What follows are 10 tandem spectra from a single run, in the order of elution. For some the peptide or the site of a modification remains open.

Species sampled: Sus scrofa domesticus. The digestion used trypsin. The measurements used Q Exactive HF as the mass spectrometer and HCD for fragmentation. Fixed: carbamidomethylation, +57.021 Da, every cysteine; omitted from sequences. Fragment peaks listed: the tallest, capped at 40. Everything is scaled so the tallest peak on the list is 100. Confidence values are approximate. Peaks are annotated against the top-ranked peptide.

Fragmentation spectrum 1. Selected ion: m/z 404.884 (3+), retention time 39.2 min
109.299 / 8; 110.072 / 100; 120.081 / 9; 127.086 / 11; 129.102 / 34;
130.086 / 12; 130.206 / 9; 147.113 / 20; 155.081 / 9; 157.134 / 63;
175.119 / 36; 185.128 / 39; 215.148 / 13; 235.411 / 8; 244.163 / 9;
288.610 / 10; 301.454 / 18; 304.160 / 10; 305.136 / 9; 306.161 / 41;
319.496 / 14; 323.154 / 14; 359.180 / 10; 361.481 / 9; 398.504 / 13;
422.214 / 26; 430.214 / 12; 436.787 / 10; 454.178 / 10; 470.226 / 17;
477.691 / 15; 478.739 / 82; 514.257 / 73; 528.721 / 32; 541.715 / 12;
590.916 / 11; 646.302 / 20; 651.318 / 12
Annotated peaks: 175.12 = y1 +R; 306.16 = y2 +M; 646.30 = y6; 430.21 = y8²⁺ +GR; 478.74 = y9²⁺ +P; 319.50 = y9³⁺; 514.26 = y10²⁺ +A; 185.13 = b2 +AL; 470.23 = y9-NH3²⁺; 157.13 = a2; 127.09 = int(PG-CO); 155.08 = int(PG)
Likeliest peptide: ALAPGRGPGEMR with an M+1 precursor [99%]
Modifications: none | Intensity explained: 48% | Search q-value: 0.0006

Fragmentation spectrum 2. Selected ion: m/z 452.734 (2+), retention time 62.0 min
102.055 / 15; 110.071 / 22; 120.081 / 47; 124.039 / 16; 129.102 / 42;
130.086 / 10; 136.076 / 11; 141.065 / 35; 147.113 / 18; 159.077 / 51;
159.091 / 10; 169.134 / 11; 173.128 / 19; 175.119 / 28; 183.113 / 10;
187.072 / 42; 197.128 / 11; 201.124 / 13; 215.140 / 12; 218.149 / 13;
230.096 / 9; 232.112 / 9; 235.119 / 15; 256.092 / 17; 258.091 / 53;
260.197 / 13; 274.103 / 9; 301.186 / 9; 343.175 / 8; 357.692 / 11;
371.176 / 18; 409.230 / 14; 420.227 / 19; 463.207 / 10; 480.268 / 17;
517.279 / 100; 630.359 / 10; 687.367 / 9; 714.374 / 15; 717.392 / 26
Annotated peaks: 147.11 = y1 +K; 260.20 = y2 +I; 420.23 = y3 +C; 517.28 = y4 +P; 630.36 = y5 +L; 717.39 = y6 +S; 187.07 = b2 +GE; 274.10 = b3 +S; 129.10 = y1-H2O; 130.09 = y1-NH3; 256.09 = b3-H2O; 159.08 = a2; 371.18 = int(LPC); 102.06 = imm E
Likeliest peptide: GESLPCIK with an M+1 precursor [99%]
Modifications: only the fixed ones | Intensity explained: 47% | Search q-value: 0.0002

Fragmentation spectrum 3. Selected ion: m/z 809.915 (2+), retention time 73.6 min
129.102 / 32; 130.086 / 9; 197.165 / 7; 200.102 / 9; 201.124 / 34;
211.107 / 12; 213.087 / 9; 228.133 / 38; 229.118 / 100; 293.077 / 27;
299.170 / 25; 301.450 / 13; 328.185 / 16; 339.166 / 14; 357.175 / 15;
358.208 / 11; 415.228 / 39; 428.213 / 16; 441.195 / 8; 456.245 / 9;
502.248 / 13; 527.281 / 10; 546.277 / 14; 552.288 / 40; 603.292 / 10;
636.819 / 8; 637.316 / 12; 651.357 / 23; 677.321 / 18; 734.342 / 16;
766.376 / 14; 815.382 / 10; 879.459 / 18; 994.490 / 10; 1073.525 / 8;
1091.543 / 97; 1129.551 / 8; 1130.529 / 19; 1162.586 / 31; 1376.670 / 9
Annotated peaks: 358.21 = y4; 415.23 = y5 +G; 552.29 = y6 +H; 651.36 = y7 +V; 766.38 = y8 +D; 879.46 = y9 +I; 994.49 = y10 +D; 1091.54 = y11 +P; 546.28 = y11²⁺; 1162.59 = y12 +A; 229.12 = b2 +VE; 328.19 = b3 +V; 456.25 = b4 +Q; 527.28 = b5 +A; 129.10 = y1-H2O; 130.09 = y1-NH3; 1073.53 = y11-H2O; 636.82 = y13-H2O²⁺; 637.32 = y13-NH3²⁺; 211.11 = b2-H2O; 201.12 = a2; 200.10 = int(QA); 213.09 = int(PD); 228.13 = int(VQ); 299.17 = int(VQA); 339.17 = int(EVQ-H2O); 357.18 = int(EVQ); 428.21 = int(EVQA); 441.20 = int(PDID); 677.32 = int(PDIDVH)
Likeliest peptide: VEVQAPDIDVHGPGGK with an M+1 precursor [99%]
Modifications: none | Intensity explained: 84% | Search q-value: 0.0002

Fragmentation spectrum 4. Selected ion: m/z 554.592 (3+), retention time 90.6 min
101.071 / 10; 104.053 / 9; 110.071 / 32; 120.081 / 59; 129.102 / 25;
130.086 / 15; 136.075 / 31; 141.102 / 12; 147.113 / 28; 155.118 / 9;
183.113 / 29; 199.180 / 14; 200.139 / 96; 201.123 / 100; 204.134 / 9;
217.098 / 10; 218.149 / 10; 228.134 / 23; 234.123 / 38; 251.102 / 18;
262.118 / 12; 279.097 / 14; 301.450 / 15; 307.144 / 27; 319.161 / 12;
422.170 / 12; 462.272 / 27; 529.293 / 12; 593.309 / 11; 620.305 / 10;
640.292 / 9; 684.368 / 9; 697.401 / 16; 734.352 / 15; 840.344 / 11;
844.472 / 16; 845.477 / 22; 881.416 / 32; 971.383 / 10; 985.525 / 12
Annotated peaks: 147.11 = y1 +K; 218.15 = y2 +A; 183.11 = y3²⁺ +F; 462.27 = y4 +P; 593.31 = y5 +M; 840.34 = b8; 129.10 = y1-H2O; 130.09 = y1-NH3; 200.14 = y2-H2O; 201.12 = a2; 101.07 = imm Q; 104.05 = imm M; 110.07 = imm H; 120.08 = imm F
Likeliest peptide: DLGQSHSDLDMPFAK with an M+1 precursor [90%]
Modifications: none | Intensity explained: 52% | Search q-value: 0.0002

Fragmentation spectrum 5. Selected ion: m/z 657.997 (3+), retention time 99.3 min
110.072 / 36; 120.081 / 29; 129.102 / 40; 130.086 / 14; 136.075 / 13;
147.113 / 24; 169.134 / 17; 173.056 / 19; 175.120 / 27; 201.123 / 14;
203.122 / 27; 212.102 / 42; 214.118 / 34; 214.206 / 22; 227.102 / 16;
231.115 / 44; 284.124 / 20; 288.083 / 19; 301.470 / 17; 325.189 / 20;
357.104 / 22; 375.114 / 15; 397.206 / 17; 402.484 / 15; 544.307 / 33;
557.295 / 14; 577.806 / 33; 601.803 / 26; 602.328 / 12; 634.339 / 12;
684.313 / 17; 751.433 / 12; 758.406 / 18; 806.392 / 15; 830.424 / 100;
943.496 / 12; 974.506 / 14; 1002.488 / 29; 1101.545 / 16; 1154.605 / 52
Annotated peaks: 147.11 = y1 +K; 830.42 = y7; 1154.61 = y10 +PNI; 577.81 = y10²⁺; 173.06 = b2 +N[+0.9840]G; 288.08 = b3 +D; 375.11 = b4 +S; 129.10 = y1-H2O; 130.09 = y1-NH3; 357.10 = b4-H2O; 325.19 = int(LPN)
Likeliest peptide: N[+0.9840]GDSVMVLPNIPEEEAKK with an M+1 precursor [90%]
Modifications: deamidation on N1 | Intensity explained: 37%

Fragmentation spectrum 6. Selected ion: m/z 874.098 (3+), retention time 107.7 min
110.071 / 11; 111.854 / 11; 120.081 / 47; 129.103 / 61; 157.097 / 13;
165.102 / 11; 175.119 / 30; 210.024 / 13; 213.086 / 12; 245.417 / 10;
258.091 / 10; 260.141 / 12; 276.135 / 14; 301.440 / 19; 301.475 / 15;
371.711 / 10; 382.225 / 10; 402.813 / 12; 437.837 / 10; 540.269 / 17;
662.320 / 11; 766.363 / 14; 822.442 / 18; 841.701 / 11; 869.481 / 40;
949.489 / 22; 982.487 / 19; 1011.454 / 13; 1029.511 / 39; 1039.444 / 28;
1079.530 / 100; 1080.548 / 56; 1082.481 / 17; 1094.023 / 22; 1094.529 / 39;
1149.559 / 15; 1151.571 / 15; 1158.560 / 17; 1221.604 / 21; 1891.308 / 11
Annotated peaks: 175.12 = y1 +R; 822.44 = y7; 982.49 = y8 +C; 1079.53 = y9 +P; 540.27 = y9²⁺; 1221.60 = y11 +AA; 260.14 = b2 +MK
Likeliest peptide: MKPPAACAGDALDVAAPCSAVNYLR with an M+2 precursor [90%]
Modifications: only the fixed ones | Intensity explained: 25% | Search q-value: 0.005

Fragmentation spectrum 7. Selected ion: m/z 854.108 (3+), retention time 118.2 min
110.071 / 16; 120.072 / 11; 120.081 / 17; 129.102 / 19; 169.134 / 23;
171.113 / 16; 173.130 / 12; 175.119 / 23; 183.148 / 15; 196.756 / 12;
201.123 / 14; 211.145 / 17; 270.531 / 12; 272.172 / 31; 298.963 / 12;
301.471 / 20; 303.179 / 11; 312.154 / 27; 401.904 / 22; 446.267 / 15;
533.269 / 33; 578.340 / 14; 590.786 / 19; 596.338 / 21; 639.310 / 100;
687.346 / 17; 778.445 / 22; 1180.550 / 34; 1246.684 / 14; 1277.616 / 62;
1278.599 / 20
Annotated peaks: 175.12 = y1 +R; 533.27 = y5; 1180.55 = y11; 590.79 = y11²⁺; 1277.62 = y12 +P; 639.31 = y12²⁺; 596.34 = b7; 778.45 = b9-H2O; 171.11 = a2; 173.13 = int(LS-CO); 201.12 = int(LS)
Likeliest peptide: TPAALAALSLAGSGTPPTTANYPSSSR with an M+1 precursor [60%]

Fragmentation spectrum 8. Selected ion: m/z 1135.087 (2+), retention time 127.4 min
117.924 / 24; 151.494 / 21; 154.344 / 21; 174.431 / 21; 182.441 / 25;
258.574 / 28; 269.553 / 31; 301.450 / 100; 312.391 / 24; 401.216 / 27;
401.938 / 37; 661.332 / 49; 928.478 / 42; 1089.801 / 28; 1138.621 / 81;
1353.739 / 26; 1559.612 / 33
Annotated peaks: 401.22 = y3 +PER; 661.33 = y5 +PY; 928.48 = y8 +GPL; 1138.62 = y10 +PL; 1353.74 = y13 +SGA
Likeliest peptide: LGAGAPGLYDSGAPLGPLPYPER with an M+1 precursor [60%]

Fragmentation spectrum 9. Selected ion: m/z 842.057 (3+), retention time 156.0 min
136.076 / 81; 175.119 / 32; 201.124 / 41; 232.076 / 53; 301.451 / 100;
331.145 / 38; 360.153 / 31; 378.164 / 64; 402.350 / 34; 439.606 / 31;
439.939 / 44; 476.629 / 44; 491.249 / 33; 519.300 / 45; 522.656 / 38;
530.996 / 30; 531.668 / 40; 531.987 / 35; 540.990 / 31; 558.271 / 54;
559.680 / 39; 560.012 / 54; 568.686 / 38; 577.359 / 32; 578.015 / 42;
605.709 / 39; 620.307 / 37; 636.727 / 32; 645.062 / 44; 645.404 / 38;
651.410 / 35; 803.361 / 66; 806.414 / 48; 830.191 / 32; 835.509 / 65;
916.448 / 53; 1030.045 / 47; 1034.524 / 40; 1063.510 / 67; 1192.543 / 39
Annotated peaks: 519.30 = y4; 806.41 = y6 +WT; 1034.52 = y8 +DL; 232.08 = b2 +AC; 331.15 = b3 +V; 558.27 = b5 +QV
Likeliest peptide: ACVQVAQDCGTDALDLWTLMQK with an M+1 precursor [70%]; alternatively ACVQVAQ[+0.9840]DCGTDALDLWTLMQK [10%]

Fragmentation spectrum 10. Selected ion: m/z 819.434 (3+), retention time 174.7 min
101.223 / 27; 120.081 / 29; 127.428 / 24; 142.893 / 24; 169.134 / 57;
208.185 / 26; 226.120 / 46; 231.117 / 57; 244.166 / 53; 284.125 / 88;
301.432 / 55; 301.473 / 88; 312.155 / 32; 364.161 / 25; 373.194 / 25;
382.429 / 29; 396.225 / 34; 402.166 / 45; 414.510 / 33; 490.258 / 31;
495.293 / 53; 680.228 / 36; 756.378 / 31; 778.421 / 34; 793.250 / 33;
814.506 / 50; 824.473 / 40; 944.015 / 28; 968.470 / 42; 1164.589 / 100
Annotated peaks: 244.17 = y2 +PK; 968.47 = y8; 1164.59 = y10 +PV; 231.12 = b2 +MV; 824.47 = b9; 226.12 = int(PGA); 284.13 = int(PAD); 312.16 = int(PVD); 396.23 = int(PGALG); 495.29 = int(PGALGV); 120.08 = imm F
Likeliest peptide: MVVPGALGVPADLAPVDVEFSFPK with an M+1 precursor [60%]